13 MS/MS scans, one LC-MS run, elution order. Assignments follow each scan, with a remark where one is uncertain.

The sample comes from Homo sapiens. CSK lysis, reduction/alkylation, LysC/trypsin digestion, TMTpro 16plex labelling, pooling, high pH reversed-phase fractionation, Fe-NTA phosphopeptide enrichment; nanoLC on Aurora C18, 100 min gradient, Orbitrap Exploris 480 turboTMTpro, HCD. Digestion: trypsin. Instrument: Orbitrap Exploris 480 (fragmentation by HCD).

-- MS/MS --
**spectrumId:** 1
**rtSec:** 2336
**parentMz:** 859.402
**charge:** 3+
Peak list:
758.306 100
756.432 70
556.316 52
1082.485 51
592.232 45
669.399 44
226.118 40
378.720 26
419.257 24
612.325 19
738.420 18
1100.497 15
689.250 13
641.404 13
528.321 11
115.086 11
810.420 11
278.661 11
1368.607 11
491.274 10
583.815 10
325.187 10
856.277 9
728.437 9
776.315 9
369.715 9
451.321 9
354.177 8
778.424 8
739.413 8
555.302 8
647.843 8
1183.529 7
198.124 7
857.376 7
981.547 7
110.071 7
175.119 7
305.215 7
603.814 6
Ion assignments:
- y1, 175.12
- y4, 592.23
- y6, 856.28
- b1, 419.26
- b2, 556.32
- b2++, 278.66
- b3, 669.40
- b4, 756.43
- b4++, 378.72
- b6, 981.55
- b6++, 491.27
- b7++, 555.30
- b8++, 583.82
- b9++, 612.33
- b10++, 647.84
- y6-H3PO4, 758.31
- y7-H3PO4, 857.38
- y9-H3PO4, 1082.49
- y10-H3PO4, 1183.53
- y13-H3PO4, 1368.61
- b4-H2O, 738.42
- b4-H2O++, 369.72
- b9-NH3++, 603.81
- a2, 528.32
- a3, 641.40
- a4, 728.44
- internal PQ-CO, 198.12
- internal PQ, 226.12
- internal PQV, 325.19
- internal PQQ, 354.18
- immonium H, 110.07
- tag ion, 305.22
First choice: [TMTpro]-NHLSPQQGGATPQVPS[Phospho]PC[Carbamidomethyl]C[Carbamidomethyl]R selected as M+1 (99%)
Bond coverage: 12 of 19
Observed mass: 2575.184 Da (M+1 peak)
Order taken from the database: P5-Q6, T11-V14, P15-S16, P17-C19

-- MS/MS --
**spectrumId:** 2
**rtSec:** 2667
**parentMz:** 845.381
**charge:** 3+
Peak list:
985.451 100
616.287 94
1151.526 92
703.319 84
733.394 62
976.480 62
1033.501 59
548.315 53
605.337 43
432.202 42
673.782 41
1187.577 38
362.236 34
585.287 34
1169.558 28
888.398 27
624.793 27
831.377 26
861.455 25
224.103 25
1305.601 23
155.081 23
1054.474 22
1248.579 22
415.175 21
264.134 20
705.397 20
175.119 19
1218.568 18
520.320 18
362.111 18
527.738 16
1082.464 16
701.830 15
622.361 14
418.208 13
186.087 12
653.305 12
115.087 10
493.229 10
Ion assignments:
- y1, 175.12
- y3, 432.20
- y5, 616.29
- y6, 703.32
- y7, 831.38
- y8, 888.40
- y9, 985.45
- y9++, 493.23
- y12++, 673.78
- b1, 362.24
- b2, 548.32
- b3, 605.34
- b4, 733.39
- b5, 861.46
- b6, 976.48
- b7, 1033.50
- b9, 1187.58
- y3-NH3, 415.18
- y10-H3PO4, 1054.47
- y10-H3PO4++, 527.74
- y11-H3PO4, 1151.53
- y12-H3PO4, 1248.58
- y12-H3PO4++, 624.79
- y13-H3PO4, 1305.60
- y13-H3PO4++, 653.31
- y14-H3PO4++, 701.83
- b9-H2O, 1169.56
- a2, 520.32
- a4, 705.40
- internal GP, 155.08
- internal GQ, 186.09
- internal PPS[Phospho], 362.11
First choice: [TMTpro]-GWGQQDGPGPPS[Phospho]PGQSPSPC[Carbamidomethyl]R selected as M+1 (99%)
Bond coverage: 15 of 20
Observed mass: 2533.121 Da (M+1 peak)
Order taken from the database: P8-G9, P10-S12, P17-S18, P19-C20

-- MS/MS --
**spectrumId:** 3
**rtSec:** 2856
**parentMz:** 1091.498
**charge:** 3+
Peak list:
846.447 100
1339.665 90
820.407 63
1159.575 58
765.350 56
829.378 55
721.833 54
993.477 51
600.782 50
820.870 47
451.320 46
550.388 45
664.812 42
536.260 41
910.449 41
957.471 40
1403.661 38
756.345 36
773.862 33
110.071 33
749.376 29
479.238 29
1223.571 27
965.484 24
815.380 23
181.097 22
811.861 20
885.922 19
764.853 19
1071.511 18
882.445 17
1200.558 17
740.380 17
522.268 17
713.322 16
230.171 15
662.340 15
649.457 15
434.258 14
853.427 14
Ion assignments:
- y4, 522.27
- y7, 853.43
- y8, 910.45
- y11, 1223.57
- b1, 434.26
- b3, 662.34
- b4, 749.38
- b5, 820.41
- b6, 957.47
- b6++, 479.24
- b7, 1071.51
- b7++, 536.26
- b8, 1200.56
- b8++, 600.78
- b9++, 664.81
- b10++, 721.83
- b11++, 765.35
- b12++, 829.38
- b13++, 885.92
- y8-CH4SO, 846.45
- y11-CH4SO, 1159.58
- y13-H3PO4, 1403.66
- b10-NH3++, 713.32
- b11-H2O++, 756.35
- b12-NH3++, 820.87
- immonium H, 110.07
First choice: [TMTpro]-ENNSAHNEQNSQIPT[Phospho]PTDGPSFTVM[Oxidation]R selected as M+1 (95%)
Bond coverage: 16 of 25
Observed mass: 3271.472 Da (M+1 peak)
Order taken from the database: P14-T15, P16-D18, P20-F22, T23-R26

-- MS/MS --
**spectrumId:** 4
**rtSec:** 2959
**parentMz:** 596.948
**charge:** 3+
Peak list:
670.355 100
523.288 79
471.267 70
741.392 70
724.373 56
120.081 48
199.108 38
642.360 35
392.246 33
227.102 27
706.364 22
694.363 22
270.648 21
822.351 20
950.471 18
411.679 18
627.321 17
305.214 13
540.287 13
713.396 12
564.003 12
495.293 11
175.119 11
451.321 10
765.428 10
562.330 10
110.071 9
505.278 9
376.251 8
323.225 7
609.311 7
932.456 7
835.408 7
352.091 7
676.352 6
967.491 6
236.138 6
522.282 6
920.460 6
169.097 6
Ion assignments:
- y1, 175.12
- y5, 471.27
- y5++, 236.14
- y8, 822.35
- y8++, 411.68
- b1, 392.25
- b2, 523.29
- b3, 670.36
- b4, 741.39
- b6, 967.49
- y6-H3PO4, 540.29
- y6-H3PO4++, 270.65
- y7-H3PO4, 627.32
- y8-H3PO4, 724.37
- y10-H3PO4, 950.47
- b2-H2O, 505.28
- a2, 495.29
- a3, 642.36
- a4, 713.40
- internal AP, 169.10
- internal PE-CO, 199.11
- internal PE, 227.10
- internal PSS[Phospho], 352.09
- immonium F, 120.08
- tag ion, 305.21
First choice: [TMTpro]-SMFAPEPSS[Phospho]PGAAR (98%)
Bond coverage: 7 of 13
Observed mass: 1787.822 Da
Order taken from the database: P5-E6, P7-S9, P10-A13

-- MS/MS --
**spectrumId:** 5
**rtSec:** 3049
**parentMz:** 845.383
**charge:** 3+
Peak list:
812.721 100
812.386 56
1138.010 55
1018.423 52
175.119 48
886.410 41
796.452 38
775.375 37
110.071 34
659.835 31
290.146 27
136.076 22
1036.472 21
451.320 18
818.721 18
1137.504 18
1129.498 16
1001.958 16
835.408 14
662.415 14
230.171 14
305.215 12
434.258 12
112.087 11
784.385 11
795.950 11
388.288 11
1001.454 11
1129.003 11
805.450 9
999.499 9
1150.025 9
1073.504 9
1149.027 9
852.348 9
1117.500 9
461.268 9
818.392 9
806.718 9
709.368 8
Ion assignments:
- y1, 175.12
- y2, 290.15
- y7, 852.35
- b1, 434.26
- b5, 886.41
- b6, 999.50
- b8++, 659.84
- b9++, 709.37
- y9-H3PO4, 1018.42
- y10-H3PO4, 1117.50
- y13-H3PO4++, 775.38
- y17-H3PO4++, 1001.45
- b16-H3PO4++, 1073.50
- prec-H3PO4+++, 812.39
- immonium R-NH3, 112.09
- immonium Y, 136.08
- tag ion, 305.22
- prec-H3PO4+++ iso1, 812.72
- y17-H3PO4++ iso1, 1001.96
First choice: [TMTpro]-ESSYDIYRVPS[Phospho]SQSMEDR selected as M+1 (55%) or [TMTpro]-ESSYDIYRVPSSQS[Phospho]MEDR selected as M+1 (20%) or [TMTpro]-ESSYDIYRVPSS[Phospho]QSMEDR selected as M+1 (10%)
The fragments leave the site open.
Observed mass: 2533.127 Da (M+1 peak)

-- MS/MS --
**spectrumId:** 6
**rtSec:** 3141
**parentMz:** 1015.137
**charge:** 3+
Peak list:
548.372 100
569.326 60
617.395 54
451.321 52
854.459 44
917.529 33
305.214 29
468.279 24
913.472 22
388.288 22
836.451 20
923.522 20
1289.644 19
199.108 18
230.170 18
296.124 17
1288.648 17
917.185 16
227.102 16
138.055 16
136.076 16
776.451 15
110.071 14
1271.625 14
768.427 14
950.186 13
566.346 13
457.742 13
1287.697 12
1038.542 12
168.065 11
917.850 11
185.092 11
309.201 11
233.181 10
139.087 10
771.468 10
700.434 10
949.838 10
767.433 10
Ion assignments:
- y1, 451.32
- y2, 548.37
- y5, 913.47
- b1, 468.28
- b2, 569.33
- b4, 767.43
- b5, 854.46
- b7, 1038.54
- b9, 1288.65
- y3-H3PO4, 617.40
- y3-H3PO4++, 309.20
- b5-H2O, 836.45
- internal SP, 185.09
- internal TP, 199.11
- internal PE, 227.10
- immonium Y, 136.08
- tag ion, 305.21
- b9 iso1, 1289.64
First choice: [TMTpro]-YTPTSPSYSPSSPEYT[Phospho]PTS[Phospho]PK[TMTpro] selected as M+1 (50%) or [TMTpro]-YTPTSPSYSPSS[Phospho]PEYTPTS[Phospho]PK[TMTpro] selected as M+1 (25%) or [TMTpro]-YTPTSPSYSPSSPEY[Phospho]TPTS[Phospho]PK[TMTpro] selected as M+1 (10%) or [TMTpro]-YTPTSPSYSPS[Phospho]SPEYTPTS[Phospho]PK[TMTpro] selected as M+1 (5%)
The fragments leave the site open.
Observed mass: 3042.389 Da (M+1 peak)

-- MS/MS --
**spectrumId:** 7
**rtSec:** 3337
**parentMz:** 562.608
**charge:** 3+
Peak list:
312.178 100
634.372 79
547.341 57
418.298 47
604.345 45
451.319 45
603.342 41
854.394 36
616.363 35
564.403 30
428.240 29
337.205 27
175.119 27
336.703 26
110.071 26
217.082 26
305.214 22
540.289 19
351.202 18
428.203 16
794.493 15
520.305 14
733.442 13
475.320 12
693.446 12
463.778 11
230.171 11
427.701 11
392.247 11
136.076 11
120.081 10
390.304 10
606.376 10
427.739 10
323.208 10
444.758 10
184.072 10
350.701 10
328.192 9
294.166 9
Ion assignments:
- y1, 175.12
- y2, 312.18
- y4, 540.29
- b1, 418.30
- b2, 547.34
- b3, 634.37
- b4, 733.44
- y2-H2O, 294.17
- y8-H3PO4, 854.39
- y8-H3PO4++, 427.70
- b3-H2O, 616.36
- a1, 390.30
- a3, 606.38
- internal ES, 217.08
- immonium H, 110.07
- tag ion, 305.21
- y8-H3PO4++ iso1, 428.20
First choice: [TMTpro]-LESVGS[Phospho]GMLDHR selected as M+1 (99%)
Bond coverage: 7 of 11
Observed mass: 1684.802 Da (M+1 peak)
Order taken from the database: G5-M8, L9-D10

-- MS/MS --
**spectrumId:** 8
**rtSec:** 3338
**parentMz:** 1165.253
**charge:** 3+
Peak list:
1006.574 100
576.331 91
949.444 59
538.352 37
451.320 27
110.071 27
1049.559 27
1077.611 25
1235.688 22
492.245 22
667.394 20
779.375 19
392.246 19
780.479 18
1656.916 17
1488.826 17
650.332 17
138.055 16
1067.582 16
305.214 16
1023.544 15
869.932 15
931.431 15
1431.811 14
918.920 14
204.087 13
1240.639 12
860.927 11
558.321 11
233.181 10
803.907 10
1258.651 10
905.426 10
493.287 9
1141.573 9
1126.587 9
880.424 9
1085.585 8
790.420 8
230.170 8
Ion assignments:
- y1, 451.32
- y2, 538.35
- y3, 667.39
- y4, 780.48
- y6, 1006.57
- y7, 1077.61
- y9, 1235.69
- y11, 1431.81
- y12, 1488.83
- y14, 1656.92
- b1, 392.25
- b3, 650.33
- b4, 779.38
- b5, 880.42
- b13++, 918.92
- b6-H3PO4, 949.44
- b9-H3PO4, 1258.65
- b13-H3PO4++, 869.93
- immonium H, 110.07
- tag ion, 305.21
First choice: [TMTpro]-SEEETS[Phospho]PLVTHQNPAGPVASAPELESK[TMTpro] selected as M+1 (98%)
Bond coverage: 14 of 26
Observed mass: 3492.737 Da (M+1 peak)
Order taken from the database: S6-N13, P14-A15, P17-V18, A19-S20, P22-E23

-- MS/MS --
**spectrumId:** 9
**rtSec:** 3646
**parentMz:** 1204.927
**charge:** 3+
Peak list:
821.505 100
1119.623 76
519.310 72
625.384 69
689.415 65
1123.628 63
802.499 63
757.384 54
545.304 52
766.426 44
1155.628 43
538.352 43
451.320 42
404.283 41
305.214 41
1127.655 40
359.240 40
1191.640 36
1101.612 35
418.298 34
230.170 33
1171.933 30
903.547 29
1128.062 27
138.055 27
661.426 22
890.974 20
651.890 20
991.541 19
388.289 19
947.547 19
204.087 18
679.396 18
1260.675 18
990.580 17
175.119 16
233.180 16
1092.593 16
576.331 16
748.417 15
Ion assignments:
- y1, 175.12
- y3, 359.24
- y5, 545.30
- y7, 757.38
- y9++, 651.89
- y13++, 890.97
- b1, 418.30
- b4, 679.40
- b5, 766.43
- b8, 991.54
- b9, 1092.59
- b5-H2O, 748.42
- b11-H3PO4, 1260.68
- prec-H3PO4+++, 1171.93
- tag ion, 305.21
First choice: [TMTpro]-LSSSSPGATVS[Phospho]PSSSDAEYDK[TMTpro]LPDADLAR selected as M+1 (45%) or [TMTpro]-LSSSSPGATVSPS[Phospho]SSDAEYDK[TMTpro]LPDADLAR selected as M+1 (15%) or [TMTpro]-LSSSSPGATVSPSS[Phospho]SDAEYDK[TMTpro]LPDADLAR selected as M+1 (15%) or [TMTpro]-LSSSSPGATVSPSSS[Phospho]DAEYDK[TMTpro]LPDADLAR selected as M+1 (15%)
The fragments leave the site open.
Observed mass: 3611.759 Da (M+1 peak)

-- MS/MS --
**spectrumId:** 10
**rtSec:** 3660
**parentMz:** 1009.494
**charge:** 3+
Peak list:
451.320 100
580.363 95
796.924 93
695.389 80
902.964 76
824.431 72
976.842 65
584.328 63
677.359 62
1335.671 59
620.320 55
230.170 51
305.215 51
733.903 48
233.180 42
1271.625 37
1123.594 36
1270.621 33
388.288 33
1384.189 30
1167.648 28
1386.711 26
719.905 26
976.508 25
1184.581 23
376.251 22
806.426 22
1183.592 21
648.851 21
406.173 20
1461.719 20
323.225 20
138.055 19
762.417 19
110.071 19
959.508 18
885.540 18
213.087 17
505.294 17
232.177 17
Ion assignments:
- y1, 451.32
- y2, 580.36
- y3, 695.39
- y4, 824.43
- y6, 1123.59
- y8, 1335.67
- b1, 376.25
- b2, 505.29
- b3, 620.32
- b5, 1167.65
- b5++, 584.33
- b6++, 648.85
- b7++, 677.36
- b8++, 733.90
- b9++, 762.42
- y4-H2O, 806.43
- y10-H3PO4, 1461.72
- b10-H3PO4++, 796.92
- b12-H3PO4++, 902.96
- b13-H3PO4++, 959.51
- prec-H3PO4+++, 976.51
- internal PD, 213.09
- tag ion, 305.22
- prec-H3PO4+++ iso1, 976.84
First choice: [TMTpro]-AEDK[TMTpro]DEGIGS[Phospho]PDIWEDEK[TMTpro] selected as M+1 (90%)
Bond coverage: 14 of 17
Observed mass: 3025.460 Da (M+1 peak)
Order taken from the database: K4-D5, P11-D12, I13-W14

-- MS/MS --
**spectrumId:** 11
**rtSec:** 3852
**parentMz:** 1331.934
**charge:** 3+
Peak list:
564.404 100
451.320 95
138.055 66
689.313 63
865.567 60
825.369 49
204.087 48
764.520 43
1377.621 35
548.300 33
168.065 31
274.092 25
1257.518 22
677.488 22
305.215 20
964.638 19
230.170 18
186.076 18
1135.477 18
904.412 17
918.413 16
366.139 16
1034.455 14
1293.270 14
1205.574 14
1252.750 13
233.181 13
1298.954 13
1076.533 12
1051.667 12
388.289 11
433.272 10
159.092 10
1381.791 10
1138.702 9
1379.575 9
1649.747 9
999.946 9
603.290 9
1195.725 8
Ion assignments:
- y1, 451.32
- y2, 564.40
- y3, 677.49
- y4, 764.52
- y5, 865.57
- y6, 964.64
- y7, 1051.67
- y8, 1138.70
- y9, 1195.73
- y10, 1252.75
- y11, 1381.79
- b1, 433.27
- b2, 548.30
- b6, 1076.53
- b7, 1205.57
- b7++, 603.29
- b9, 1377.62
- b9++, 689.31
- b12, 1649.75
- b12++, 825.37
- b13++, 918.41
- b14++, 999.95
- b15-H3PO4++, 1034.46
- b17-H3PO4++, 1135.48
- b19-H3PO4++, 1257.52
- immonium W, 159.09
- tag ion, 305.22
First choice: [TMTpro]-QDRENEEGDTGNWYS[Phospho]SDEDEGGSSVTSILK[TMTpro] selected as M+1 (85%) or [TMTpro]-QDRENEEGDTGNWYSS[Phospho]DEDEGGSSVTSILK[TMTpro] selected as M+1 (15%)
The fragments leave the site open.
Bond coverage: 19 of 29
Observed mass: 3992.780 Da (M+1 peak)
Order taken from the database: R3-E6, G8-D9, T10-N12, S15-D19

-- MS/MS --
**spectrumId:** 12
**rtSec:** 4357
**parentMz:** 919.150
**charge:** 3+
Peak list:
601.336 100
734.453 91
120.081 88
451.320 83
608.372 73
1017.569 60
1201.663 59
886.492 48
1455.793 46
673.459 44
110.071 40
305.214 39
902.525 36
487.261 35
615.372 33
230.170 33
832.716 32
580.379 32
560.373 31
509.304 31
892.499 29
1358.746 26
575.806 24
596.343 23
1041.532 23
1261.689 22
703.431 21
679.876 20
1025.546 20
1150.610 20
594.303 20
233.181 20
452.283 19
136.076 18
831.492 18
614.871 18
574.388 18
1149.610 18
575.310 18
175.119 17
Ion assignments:
- y1, 451.32
- y3, 734.45
- y6, 1017.57
- y8, 1261.69
- y9, 1358.75
- y9++, 679.88
- y10, 1455.79
- b1, 452.28
- b2, 509.30
- b3, 608.37
- b9-H3PO4, 1201.66
- b9-H3PO4++, 601.34
- a3, 580.38
- immonium F, 120.08
- tag ion, 305.21
First choice: [TMTpro]-FGVPAEGRT[Phospho]PPPFPGEPWK[TMTpro] selected as M+1 (99%)
Bond coverage: 9 of 18
Observed mass: 2754.428 Da (M+1 peak)
Order taken from the database: P4-T9, P12-F13, P14-E16, P17-W18

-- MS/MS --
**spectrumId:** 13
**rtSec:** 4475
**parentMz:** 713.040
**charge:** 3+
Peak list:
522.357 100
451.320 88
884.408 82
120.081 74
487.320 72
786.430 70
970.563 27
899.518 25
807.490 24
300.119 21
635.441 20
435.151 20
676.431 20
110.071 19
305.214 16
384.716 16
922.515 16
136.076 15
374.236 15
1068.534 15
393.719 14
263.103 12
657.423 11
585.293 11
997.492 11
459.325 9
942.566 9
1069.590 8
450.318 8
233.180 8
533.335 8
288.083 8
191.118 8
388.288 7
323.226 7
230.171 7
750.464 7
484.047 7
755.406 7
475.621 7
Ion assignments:
- y1, 451.32
- y2, 522.36
- y3, 635.44
- y4, 750.46
- y5, 807.49
- y6, 922.52
- y7, 1069.59
- b2, 585.29
- b5, 884.41
- b6, 997.49
- b7, 1068.53
- b2-H3PO4, 487.32
- b5-H3PO4, 786.43
- b6-H3PO4, 899.52
- internal FN[Deamidated], 263.10
- internal N[Deamidated]GD, 288.08
- internal PSD, 300.12
- internal FN[Deamidated]GD, 435.15
- immonium F, 120.08
- tag ion, 305.21
First choice: [TMTpro]-S[Phospho]LPSDLAFN[Deamidated]GDLAK[TMTpro] (90%)
Bond coverage: 10 of 13
Observed mass: 2136.098 Da
Order taken from the database: S1-L2, P3-D5